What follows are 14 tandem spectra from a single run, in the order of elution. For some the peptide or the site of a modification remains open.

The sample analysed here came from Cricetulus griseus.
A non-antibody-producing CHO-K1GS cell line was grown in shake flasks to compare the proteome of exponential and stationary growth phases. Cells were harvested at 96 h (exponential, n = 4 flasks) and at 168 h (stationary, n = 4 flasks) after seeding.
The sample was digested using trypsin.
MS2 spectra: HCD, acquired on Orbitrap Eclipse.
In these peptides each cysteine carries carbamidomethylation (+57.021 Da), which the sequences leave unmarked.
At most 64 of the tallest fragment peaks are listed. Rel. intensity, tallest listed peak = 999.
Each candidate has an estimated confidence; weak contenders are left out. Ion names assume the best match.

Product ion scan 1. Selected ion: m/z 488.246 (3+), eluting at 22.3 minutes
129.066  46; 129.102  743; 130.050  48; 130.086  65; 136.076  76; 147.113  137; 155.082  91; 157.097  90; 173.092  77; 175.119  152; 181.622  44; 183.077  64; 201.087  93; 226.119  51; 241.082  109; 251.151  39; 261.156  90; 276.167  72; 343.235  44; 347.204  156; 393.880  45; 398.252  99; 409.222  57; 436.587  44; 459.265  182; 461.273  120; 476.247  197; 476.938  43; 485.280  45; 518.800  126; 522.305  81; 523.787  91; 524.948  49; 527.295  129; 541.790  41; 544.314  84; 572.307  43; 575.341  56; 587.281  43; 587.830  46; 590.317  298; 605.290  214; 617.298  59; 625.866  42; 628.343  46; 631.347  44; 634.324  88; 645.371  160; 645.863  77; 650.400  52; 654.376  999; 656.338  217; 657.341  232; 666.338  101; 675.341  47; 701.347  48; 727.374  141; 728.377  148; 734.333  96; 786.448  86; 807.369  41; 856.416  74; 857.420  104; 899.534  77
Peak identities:
ion	m/z
y1	147.113
y2	261.156
y4	461.273
y5	590.317
b5	617.298
y1-H2O	129.102
y1-NH3	130.086
y5-H2O	572.307
y6-NH3	701.347
Ranking:
#1 KIMEDQQESLNK [0.90]
Probably co-isolated: RQLEEAEEEATR [z=3] - y1 175.119, y2 276.167, y3 347.204, b3 398.252, y4 476.247, b4 527.295, y5 605.290, b5 656.338, b6 727.374, y6 734.333, b7 856.416

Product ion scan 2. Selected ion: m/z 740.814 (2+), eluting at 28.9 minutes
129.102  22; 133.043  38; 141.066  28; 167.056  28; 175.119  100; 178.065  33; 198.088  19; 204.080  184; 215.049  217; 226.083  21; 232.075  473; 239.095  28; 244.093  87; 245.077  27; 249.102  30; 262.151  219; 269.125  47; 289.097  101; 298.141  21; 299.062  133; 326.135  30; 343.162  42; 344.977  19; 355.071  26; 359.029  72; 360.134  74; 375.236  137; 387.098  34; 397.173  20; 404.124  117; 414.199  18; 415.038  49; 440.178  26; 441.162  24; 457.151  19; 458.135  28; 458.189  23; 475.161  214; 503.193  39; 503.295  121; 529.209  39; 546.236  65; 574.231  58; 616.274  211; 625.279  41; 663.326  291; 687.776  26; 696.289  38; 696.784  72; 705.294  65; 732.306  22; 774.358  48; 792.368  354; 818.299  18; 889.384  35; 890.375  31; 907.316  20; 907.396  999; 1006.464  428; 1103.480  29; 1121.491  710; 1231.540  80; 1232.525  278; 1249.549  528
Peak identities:
ion	m/z
y1	175.119
y2	262.151
y3	375.236
y4	503.295
y5	663.326
y6	792.368
y7	907.396
y8	1006.464
y9	1121.491
y10	1249.549
y10 2+	625.279
y11 2+	705.294
b2	232.075
b3	360.134
b4	475.161
b5	574.231
b7	818.299
y6-H2O	774.358
y7-H2O	889.384
y7-NH3	890.375
y9-H2O	1103.480
y10-H2O	1231.540
y10-NH3	1232.525
y10-H2O 2+	616.274
y11-H2O 2+	696.289
y11-NH3 2+	696.784
b4-H2O	457.151
b4-NH3	458.135
a2	204.080
a5	546.236
prec-NH3 2+	732.306
internal-QD	244.093
internal-DE	245.077
internal-CQ	289.097
internal-QDV	343.162
internal-CQD	404.124
internal-QDVD	458.189
internal-CQDV	503.193
imm C(cam)	133.043
Ranking:
#1 ACQDVDECQLSR [0.99]

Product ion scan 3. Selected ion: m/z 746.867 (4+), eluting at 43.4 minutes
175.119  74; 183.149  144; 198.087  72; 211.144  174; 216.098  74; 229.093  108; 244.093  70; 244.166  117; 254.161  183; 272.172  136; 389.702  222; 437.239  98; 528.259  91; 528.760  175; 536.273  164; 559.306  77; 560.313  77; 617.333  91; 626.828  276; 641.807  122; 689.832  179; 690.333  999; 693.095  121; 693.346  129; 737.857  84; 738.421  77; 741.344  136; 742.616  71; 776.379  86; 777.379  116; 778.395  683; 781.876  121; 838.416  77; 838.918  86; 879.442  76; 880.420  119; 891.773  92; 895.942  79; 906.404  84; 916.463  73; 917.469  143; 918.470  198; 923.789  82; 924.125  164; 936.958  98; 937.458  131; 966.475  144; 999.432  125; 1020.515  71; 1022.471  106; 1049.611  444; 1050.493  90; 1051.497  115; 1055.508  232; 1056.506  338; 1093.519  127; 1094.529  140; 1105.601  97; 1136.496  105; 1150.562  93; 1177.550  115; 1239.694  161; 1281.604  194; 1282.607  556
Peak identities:
ion	m/z
y1	175.119
y2	272.172
y8	778.395
y8 2+	389.702
y9	879.442
y10	966.475
y11	1094.529
y19 2+	895.942
y28 3+	923.789
y28 4+	693.095
b2	216.098
y2-H2O	254.161
y18-H2O 2+	838.416
b2-H2O	198.087
b9-H2O	918.470
b11-NH3	1177.550
b18-H2O 2+	880.420
b19-H2O 2+	936.958
prec-NH3 4+	742.616
y28 4+ iso1	693.346
y18-H2O 2+ iso1	838.918
y28 3+ iso1	924.125
b19-H2O 2+ iso1	937.458
Ranking:
#1 QSPPLAGREEEPGLGDSGIQSTPGSGHAPR [0.90]

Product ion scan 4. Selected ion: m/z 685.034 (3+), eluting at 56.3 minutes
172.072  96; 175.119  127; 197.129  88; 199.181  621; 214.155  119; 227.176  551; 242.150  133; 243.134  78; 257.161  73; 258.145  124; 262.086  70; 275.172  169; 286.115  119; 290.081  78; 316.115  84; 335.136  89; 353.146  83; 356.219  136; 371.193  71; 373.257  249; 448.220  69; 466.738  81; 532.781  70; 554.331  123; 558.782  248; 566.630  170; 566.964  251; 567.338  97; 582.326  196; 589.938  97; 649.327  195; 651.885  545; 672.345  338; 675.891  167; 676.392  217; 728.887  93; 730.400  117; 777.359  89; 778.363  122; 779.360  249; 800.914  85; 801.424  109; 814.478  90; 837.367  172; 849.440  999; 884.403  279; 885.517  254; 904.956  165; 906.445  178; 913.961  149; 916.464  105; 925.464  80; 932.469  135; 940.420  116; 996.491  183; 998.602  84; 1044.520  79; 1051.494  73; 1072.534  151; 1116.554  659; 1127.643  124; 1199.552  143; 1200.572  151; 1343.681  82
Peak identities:
ion	m/z
y2	275.172
y8	932.469
y8 2+	466.738
y10	1116.554
y10 2+	558.782
y13	1343.681
y13 2+	672.345
y14 2+	728.887
y16 2+	800.914
y17 2+	849.440
y17 3+	566.630
y18 2+	913.961
b2	227.176
b3	356.219
y2-H2O	257.161
y2-NH3	258.145
y18-H2O 2+	904.956
a2	199.181
internal-LE	243.134
y17 3+ iso1	566.964
Ranking:
#1 LLEPGSLGGIPSPSKSEEQK [0.90]

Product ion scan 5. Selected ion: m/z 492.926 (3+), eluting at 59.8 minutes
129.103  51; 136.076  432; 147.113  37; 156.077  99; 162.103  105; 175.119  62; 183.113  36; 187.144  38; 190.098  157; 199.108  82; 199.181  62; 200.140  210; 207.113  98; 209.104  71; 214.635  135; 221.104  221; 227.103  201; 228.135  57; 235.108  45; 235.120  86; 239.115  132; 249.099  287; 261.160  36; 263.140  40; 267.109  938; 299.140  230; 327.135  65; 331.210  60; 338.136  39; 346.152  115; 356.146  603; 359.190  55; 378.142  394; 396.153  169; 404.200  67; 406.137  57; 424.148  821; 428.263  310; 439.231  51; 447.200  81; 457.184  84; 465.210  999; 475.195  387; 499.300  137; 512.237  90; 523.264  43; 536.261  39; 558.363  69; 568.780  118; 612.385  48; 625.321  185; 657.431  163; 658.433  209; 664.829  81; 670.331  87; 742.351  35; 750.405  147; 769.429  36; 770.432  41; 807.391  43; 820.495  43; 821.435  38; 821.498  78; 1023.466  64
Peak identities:
ion	m/z
y1	175.119
y4	523.264
y5	670.331
y6	807.391
y6 2+	404.200
y8	1023.466
y8 2+	512.237
y9 2+	568.780
y10 2+	625.321
b2	228.135
a2	200.140
imm Y	136.076
Ranking:
#1 NILLTDHFQYGR [0.90]

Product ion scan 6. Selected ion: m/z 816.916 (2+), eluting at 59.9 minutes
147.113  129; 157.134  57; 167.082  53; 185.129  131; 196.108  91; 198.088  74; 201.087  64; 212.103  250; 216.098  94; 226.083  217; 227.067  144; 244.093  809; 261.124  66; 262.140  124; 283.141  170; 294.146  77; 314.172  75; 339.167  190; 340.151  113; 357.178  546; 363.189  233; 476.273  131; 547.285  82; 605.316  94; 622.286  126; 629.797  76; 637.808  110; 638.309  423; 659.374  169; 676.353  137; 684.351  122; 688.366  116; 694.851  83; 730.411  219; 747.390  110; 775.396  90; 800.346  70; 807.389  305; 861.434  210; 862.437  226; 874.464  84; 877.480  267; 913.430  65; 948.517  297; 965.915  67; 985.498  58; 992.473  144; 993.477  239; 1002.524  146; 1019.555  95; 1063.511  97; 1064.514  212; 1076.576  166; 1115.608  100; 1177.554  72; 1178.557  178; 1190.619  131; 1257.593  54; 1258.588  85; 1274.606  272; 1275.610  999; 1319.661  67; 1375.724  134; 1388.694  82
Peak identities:
ion	m/z
y1	147.113
y7	659.374
y8	730.411
y9	877.480
y10	948.517
y11	1019.555
y12	1076.576
y13	1190.619
y14	1319.661
b2	185.129
b3	314.172
y11-NH3	1002.524
a2	157.134
Ranking:
#1 IAEENGAAFAGGADLVK [0.99]
Probably co-isolated: QDLPNAMNAAEITDK [z=2] - b2 244.093, y2 262.140, b3 357.178, y3 363.189, y4 476.273, y5 605.316, y6 676.353, y7 747.390, y8 861.434, y9 992.473, y10 1063.511, y11 1177.554, y12 1274.606

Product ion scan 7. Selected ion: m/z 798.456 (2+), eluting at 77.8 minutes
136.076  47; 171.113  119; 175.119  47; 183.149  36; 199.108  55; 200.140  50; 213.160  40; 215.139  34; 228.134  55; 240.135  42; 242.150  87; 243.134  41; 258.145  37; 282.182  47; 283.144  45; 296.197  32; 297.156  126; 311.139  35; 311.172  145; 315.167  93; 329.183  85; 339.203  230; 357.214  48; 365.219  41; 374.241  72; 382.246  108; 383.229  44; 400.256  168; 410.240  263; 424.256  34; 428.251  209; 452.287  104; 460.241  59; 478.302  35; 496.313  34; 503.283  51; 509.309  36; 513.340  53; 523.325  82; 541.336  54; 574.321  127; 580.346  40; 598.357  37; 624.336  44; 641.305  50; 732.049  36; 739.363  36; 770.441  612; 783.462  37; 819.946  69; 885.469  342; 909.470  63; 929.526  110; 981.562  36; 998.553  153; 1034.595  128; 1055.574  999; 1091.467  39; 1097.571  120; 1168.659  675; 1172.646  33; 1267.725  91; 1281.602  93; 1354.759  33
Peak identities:
ion	m/z
y3	374.241
y4	503.283
y5	574.321
y7	770.441
y8	885.469
y9	998.553
y10	1055.574
y11	1168.659
y12	1267.725
y13	1354.759
b2	171.113
b3	242.150
b4	329.183
b5	428.251
b6	541.336
b7	598.357
y3-NH3	357.214
b4-H2O	311.172
b5-H2O	410.240
b6-H2O	523.325
b7-H2O	580.346
a5	400.256
a6	513.340
internal-NI-CO	200.140
internal-VI	213.160
internal-NI	228.134
internal-ASV-H2O	240.135
internal-ASV	258.145
internal-GASV	315.167
internal-PVAENI	624.336
Ranking:
#1 LGASVIGIDPVAENIK [0.99]

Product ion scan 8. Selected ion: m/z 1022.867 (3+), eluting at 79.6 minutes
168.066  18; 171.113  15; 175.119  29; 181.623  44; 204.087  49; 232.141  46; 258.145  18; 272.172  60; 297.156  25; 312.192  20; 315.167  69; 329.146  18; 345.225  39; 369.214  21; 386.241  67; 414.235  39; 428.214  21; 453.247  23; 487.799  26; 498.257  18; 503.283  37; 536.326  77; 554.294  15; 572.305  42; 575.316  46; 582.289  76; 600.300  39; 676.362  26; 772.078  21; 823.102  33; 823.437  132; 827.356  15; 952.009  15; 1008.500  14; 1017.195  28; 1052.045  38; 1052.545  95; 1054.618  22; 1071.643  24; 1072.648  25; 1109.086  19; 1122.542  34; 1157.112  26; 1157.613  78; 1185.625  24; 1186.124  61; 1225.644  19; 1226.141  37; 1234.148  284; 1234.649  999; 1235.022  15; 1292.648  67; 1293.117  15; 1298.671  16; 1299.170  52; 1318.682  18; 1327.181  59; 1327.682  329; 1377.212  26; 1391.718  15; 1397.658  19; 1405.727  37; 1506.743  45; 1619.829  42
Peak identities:
ion	m/z
y1	175.119
y2	272.172
y9 2+	487.799
y10	1071.643
y10 2+	536.326
y22 2+	1052.045
y24 2+	1157.112
y25 2+	1185.625
y26 2+	1234.148
y27 2+	1298.671
y28 2+	1327.181
b3	258.145
b4	315.167
b5	414.235
b7	600.300
y10-NH3	1054.618
y26-NH3 2+	1225.644
b4-H2O	297.156
b6-H2O	453.247
b7-H2O	582.289
a5	386.241
a7	572.305
prec-NH3 3+	1017.195
y10 iso1	1072.648
y25 2+ iso1	1186.124
y26-NH3 2+ iso1	1226.141
Ranking:
#1 SGLGVGEPGPLGGSGAGESQMGLPPPPAALRPR [0.90]

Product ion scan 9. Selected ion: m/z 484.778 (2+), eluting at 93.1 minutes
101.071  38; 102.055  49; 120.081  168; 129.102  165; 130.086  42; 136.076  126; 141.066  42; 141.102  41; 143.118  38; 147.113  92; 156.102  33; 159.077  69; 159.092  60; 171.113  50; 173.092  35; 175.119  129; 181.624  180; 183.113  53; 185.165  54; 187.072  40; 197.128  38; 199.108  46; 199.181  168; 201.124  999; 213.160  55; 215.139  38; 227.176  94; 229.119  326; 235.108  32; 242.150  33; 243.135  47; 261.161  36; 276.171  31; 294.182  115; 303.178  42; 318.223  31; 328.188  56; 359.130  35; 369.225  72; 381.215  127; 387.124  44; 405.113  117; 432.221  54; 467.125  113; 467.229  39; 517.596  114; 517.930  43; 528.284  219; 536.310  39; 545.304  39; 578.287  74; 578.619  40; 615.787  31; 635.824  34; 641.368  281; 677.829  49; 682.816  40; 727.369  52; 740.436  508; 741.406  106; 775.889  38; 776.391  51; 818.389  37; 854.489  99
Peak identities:
ion	m/z
y1	147.113
y2	294.182
y3	381.215
y4	528.284
y5	641.368
y6	740.436
b2	229.119
b3	328.188
y1-H2O	129.102
y1-NH3	130.086
y2-H2O	276.171
a2	201.124
internal-IV-CO	185.165
internal-IV	213.160
internal-FS	235.108
internal-LF	261.161
imm F	120.081
Ranking:
#1 DIVLFSFK [0.99]

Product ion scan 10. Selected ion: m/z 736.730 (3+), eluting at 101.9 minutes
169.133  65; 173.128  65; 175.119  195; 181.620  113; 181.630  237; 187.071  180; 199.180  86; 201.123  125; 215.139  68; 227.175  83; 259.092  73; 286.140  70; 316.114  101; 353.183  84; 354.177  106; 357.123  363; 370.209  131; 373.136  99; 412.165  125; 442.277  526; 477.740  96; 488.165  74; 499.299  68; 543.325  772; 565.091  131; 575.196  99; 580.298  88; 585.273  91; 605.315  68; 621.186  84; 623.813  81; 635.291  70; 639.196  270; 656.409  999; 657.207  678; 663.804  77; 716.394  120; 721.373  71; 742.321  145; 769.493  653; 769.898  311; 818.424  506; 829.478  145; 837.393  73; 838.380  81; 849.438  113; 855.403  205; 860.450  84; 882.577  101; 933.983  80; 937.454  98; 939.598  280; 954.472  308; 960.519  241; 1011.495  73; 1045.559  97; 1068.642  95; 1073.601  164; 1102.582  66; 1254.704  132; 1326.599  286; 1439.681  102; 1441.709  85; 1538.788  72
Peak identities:
ion	m/z
y1	175.119
y4	442.277
y5	543.325
y6	656.409
y7	769.493
y8	882.577
y9	939.598
y10	1068.642
y12	1254.704
b3	370.209
b6	742.321
b7	855.403
b8	954.472
b9	1011.495
b12	1326.599
b13	1439.681
b3-NH3	353.183
b7-H2O	837.393
b7-NH3	838.380
internal-GE	187.071
internal-LI-CO	199.180
internal-LT	215.139
internal-LI	227.175
internal-EE	259.092
internal-VGE	286.140
internal-GEE	316.114
internal-GEEG	373.136
internal-PDCIV	585.273
Ranking:
#1 QQLPDCIVGEEGLILTPLGR [0.99]

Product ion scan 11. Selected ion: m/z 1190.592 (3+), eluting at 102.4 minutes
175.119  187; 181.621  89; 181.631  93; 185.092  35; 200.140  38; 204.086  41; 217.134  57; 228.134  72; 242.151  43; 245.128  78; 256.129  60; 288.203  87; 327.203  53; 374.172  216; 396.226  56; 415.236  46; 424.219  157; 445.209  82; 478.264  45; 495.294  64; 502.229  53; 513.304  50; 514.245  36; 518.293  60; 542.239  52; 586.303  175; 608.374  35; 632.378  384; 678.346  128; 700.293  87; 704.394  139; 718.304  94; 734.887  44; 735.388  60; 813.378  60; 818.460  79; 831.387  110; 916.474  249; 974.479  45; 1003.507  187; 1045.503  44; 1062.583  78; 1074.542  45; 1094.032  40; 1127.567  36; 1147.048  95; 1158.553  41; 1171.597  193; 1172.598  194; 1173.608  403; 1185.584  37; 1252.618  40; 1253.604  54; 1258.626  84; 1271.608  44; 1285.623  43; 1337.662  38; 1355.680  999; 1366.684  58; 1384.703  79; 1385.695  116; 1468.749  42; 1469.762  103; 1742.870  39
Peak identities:
ion	m/z
y1	175.119
y2	288.203
y4	518.293
y6	704.394
y8	916.474
y9	1003.507
y10	1074.542
y11	1171.597
y11 2+	586.303
y12	1258.626
y13	1355.680
y13 2+	678.346
y14 2+	734.887
b2	228.134
b3	327.203
b5	513.304
b10	1127.567
b12	1271.608
b13	1384.703
y13-H2O	1337.662
b4-H2O	396.226
b5-H2O	495.294
b6-H2O	608.374
b12-H2O	1253.604
b13-H2O	1366.684
a2	200.140
internal-PS	185.092
internal-PF-CO	217.134
internal-IQ	242.151
internal-PF	245.128
internal-SPA	256.129
internal-PFE	374.172
internal-GLPF	415.236
internal-PFEA	445.209
internal-PFEAG	502.229
y14 2+ iso1	735.388
y11 iso1	1172.598
b13 iso1	1385.695
Ranking:
#1 QVVSVIQDEESGLPFEAGSELPSPASPDSVTELR [0.99]

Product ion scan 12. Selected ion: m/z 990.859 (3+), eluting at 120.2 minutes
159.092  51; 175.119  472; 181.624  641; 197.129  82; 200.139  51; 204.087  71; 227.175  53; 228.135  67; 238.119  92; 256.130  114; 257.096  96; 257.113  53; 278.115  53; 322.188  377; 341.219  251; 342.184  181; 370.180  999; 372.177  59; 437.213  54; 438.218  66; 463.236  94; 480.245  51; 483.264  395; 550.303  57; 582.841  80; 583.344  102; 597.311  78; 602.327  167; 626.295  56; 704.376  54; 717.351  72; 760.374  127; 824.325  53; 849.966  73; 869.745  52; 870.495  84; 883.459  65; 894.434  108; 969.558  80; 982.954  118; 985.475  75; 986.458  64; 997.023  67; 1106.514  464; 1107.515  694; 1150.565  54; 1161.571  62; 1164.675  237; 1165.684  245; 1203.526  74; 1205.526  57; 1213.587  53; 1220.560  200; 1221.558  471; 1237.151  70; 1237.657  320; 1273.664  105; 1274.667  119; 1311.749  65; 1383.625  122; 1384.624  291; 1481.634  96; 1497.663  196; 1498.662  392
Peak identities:
ion	m/z
y3	341.219
y11	1164.675
y11 2+	582.841
y12	1311.749
b3	463.236
b5	704.376
b10	1273.664
imm W	159.092
y11 2+ iso1	583.344
y11 iso1	1165.684
b10 iso1	1274.667
Ranking:
#1 LYWLQVDNQLPGTMFPVVFNPVAPPK [0.60]

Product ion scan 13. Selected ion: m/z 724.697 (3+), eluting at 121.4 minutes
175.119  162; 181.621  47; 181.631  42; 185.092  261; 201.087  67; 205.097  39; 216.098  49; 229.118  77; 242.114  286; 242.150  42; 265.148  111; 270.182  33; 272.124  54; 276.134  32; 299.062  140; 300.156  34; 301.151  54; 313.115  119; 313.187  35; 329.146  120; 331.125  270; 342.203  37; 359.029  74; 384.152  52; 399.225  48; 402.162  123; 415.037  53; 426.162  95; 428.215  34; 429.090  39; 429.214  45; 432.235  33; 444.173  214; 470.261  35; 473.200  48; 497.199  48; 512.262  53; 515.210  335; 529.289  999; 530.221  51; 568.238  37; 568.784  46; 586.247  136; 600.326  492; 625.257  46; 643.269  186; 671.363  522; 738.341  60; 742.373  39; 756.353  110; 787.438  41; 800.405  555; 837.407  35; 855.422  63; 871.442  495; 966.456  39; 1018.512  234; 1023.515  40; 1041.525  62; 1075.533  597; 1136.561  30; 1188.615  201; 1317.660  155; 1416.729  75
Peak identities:
ion	m/z
y1	175.119
y3	432.235
y4	529.289
y4 2+	265.148
y5	600.326
y6	671.363
y7	800.405
y8	871.442
y9	1018.512
y10	1075.533
y11	1188.615
y12	1317.660
y13	1416.729
b2	185.092
b3	242.114
b4	329.146
b5	444.173
b6	515.210
b7	586.247
b8	643.269
b9	756.353
b10	855.422
y4-NH3	512.262
b5-H2O	426.162
b6-H2O	497.199
b7-H2O	568.238
b8-H2O	625.257
b9-H2O	738.341
b10-H2O	837.407
b11-H2O	966.456
b13-H2O	1136.561
a4	301.151
internal-AE	201.087
internal-GF	205.097
internal-AGS	216.098
internal-VE	229.118
internal-AGL	242.150
internal-GLV	270.182
internal-AEA	272.124
internal-GFA	276.134
internal-ELG	300.156
internal-AAGL	313.187
internal-AGSD	331.125
internal-LVE	342.203
internal-GLVE	399.225
Ranking:
#1 (ac)-AAGSDAAGLVELGFAEAAPAWR [0.99]

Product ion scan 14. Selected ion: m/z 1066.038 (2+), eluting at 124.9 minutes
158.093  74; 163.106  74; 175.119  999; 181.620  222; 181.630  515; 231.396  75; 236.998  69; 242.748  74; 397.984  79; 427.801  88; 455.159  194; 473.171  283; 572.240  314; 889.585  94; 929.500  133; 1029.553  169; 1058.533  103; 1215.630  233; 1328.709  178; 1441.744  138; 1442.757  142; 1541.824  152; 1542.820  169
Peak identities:
ion	m/z
y1	175.119
y8	1029.553
y9	1215.630
y10	1328.709
y11	1442.757
y12	1541.824
y1-NH3	158.093
b4-H2O	473.171
b5-H2O	572.240
y12 iso1	1542.820
Ranking:
#1 (ac)-MDTTVVNLWTHFEQLVR [0.90]